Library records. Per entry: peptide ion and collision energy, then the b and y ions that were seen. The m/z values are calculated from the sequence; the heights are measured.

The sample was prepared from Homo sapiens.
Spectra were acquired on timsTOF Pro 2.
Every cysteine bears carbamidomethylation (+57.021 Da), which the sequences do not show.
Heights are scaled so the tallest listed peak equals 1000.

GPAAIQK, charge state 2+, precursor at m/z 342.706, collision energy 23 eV
mz: 226.119, int: 569 <b3>
mz: 275.171, int: 676 <y2>
mz: 388.255, int: 637 <y3>
mz: 410.240, int: 441 <b5>
mz: 459.293, int: 941 <y4>
mz: 530.330, int: 1000 <y5>

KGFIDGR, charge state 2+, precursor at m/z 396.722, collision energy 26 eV
mz: 232.140, int: 347 <y2>
mz: 333.192, int: 916 <b3>
mz: 347.167, int: 916 <y3>
mz: 446.276, int: 147 <b4>
mz: 460.251, int: 905 <y4>
mz: 607.320, int: 832 <y5>
mz: 664.341, int: 1000 <y6>

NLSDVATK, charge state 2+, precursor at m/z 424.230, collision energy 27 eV
mz: 248.160, int: 76 <y2>
mz: 319.198, int: 260 <y3>
mz: 418.266, int: 372 <y4>
mz: 430.193, int: 144 <b4>
mz: 533.293, int: 102 <y5>
mz: 620.325, int: 1000 <y6>
mz: 733.409, int: 385 <y7>

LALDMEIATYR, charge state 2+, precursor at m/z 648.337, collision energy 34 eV
mz: 298.213, int: 421 <b3>
mz: 413.239, int: 542 <b4>
mz: 439.230, int: 684 <y3>
mz: 510.267, int: 511 <y4>
mz: 544.280, int: 308 <b5>
mz: 623.351, int: 368 <y5>
mz: 752.394, int: 819 <y6>
mz: 883.434, int: 1000 <y7>
mz: 998.461, int: 624 <y8>
mz: 1111.545, int: 323 <y9>
mz: 1182.582, int: 511 <y10>

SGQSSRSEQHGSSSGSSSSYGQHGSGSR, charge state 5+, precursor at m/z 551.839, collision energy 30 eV
mz: 262.151, int: 303 <y2>
mz: 300.646, int: 606 <y6++>
mz: 393.186, int: 651 <y8++>
mz: 463.226, int: 386 <y5>
mz: 474.718, int: 727 <y9++>
mz: 518.234, int: 879 <y10++>
mz: 561.750, int: 1000 <y11++>
mz: 600.285, int: 424 <y6>
mz: 603.284, int: 447 <b6>
mz: 605.266, int: 447 <y12++>
mz: 614.769, int: 538 <b12++>
mz: 658.285, int: 689 <b13++>
mz: 677.293, int: 386 <y14++>
mz: 701.801, int: 773 <b14++>
mz: 728.343, int: 371 <y7>
mz: 730.311, int: 712 <b15++>
mz: 773.827, int: 561 <b16++>
mz: 785.365, int: 432 <y8>
mz: 817.344, int: 530 <b17++>
mz: 819.359, int: 455 <b8>
mz: 860.859, int: 674 <b18++>
mz: 947.418, int: 402 <b9>
mz: 948.428, int: 394 <y9>
mz: 1035.460, int: 83 <y10>
mz: 1084.477, int: 402 <b10>
mz: 1122.492, int: 83 <y11>
mz: 1141.498, int: 470 <b11>
mz: 1209.524, int: 348 <y12>
mz: 1228.530, int: 379 <b12>
mz: 1296.556, int: 326 <y13>

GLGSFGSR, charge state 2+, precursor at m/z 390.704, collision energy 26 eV
mz: 262.151, int: 155 <y2>
mz: 319.172, int: 209 <y3>
mz: 466.241, int: 351 <y4>
mz: 553.273, int: 367 <y5>
mz: 610.294, int: 1000 <y6>

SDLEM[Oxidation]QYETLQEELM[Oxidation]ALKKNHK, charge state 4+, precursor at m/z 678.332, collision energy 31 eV
mz: 316.150, int: 314 <b3>
mz: 445.193, int: 868 <b4>
mz: 526.310, int: 537 <y4>
mz: 549.826, int: 512 <y9++>
mz: 592.228, int: 512 <b5>
mz: 614.348, int: 950 <y10++>
mz: 654.405, int: 537 <y5>
mz: 678.869, int: 818 <y11++>
mz: 720.287, int: 545 <b6>
mz: 742.898, int: 678 <y12++>
mz: 767.489, int: 604 <y6>
mz: 799.440, int: 661 <y13++>
mz: 838.526, int: 421 <y7>
mz: 849.964, int: 496 <y14++>
mz: 883.350, int: 653 <b7>
mz: 914.485, int: 1000 <y15++>
mz: 996.017, int: 545 <y16++>
mz: 1012.393, int: 198 <b8>
mz: 1098.645, int: 554 <y9>
mz: 1113.440, int: 215 <b9>
mz: 1254.627, int: 430 <y20++>

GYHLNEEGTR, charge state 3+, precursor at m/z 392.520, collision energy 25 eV
mz: 276.167, int: 151 <y2>
mz: 293.143, int: 408 <b5++>
mz: 333.188, int: 1000 <y3>
mz: 357.664, int: 330 <b6++>
mz: 358.151, int: 413 <b3>
mz: 462.231, int: 422 <y4>
mz: 471.235, int: 670 <b4>
mz: 478.233, int: 291 <y8++>
mz: 585.278, int: 437 <b5>
mz: 591.273, int: 583 <y5>
mz: 705.316, int: 286 <y6>
mz: 714.321, int: 408 <b6>

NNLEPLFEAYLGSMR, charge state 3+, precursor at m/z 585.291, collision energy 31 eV
mz: 342.177, int: 348 <b3>
mz: 393.191, int: 357 <y3>
mz: 450.213, int: 1000 <y4>
mz: 471.220, int: 338 <b4>
mz: 563.297, int: 836 <y5>
mz: 568.273, int: 275 <b5>
mz: 642.326, int: 420 <y11++>
mz: 681.357, int: 333 <b6>
mz: 726.360, int: 416 <y6>
mz: 797.397, int: 271 <y7>
mz: 828.425, int: 256 <b7>
mz: 926.440, int: 561 <y8>
mz: 957.468, int: 314 <b8>
mz: 1028.505, int: 184 <b9>
mz: 1073.508, int: 130 <y9>